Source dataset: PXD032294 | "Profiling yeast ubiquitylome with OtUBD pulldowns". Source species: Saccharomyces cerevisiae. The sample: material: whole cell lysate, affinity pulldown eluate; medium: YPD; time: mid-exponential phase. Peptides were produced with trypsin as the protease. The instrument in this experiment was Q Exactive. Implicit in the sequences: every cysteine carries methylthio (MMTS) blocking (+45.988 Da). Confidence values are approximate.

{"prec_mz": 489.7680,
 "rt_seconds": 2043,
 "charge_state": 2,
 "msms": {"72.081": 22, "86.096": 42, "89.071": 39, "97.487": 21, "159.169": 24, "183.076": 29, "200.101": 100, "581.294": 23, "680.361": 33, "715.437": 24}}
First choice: AQVVTM[+15.9949]SVK (prob. 0.90)
Mass error: -0.1 ppm
Share of listed intensity explained: 65%
Cleavages seen: 3 of 8
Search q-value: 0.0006
Protein match: DNA-directed RNA polymerase III subunit RPC5 (RPC37, P36121)
Location: 209-217
Taxon: Saccharomyces cerevisiae
Fragment annotation:
imm(V) 72.08
b2-NH3 183.08
b2 200.10
y5 581.29
y6 680.36
y7-CH4SO 715.44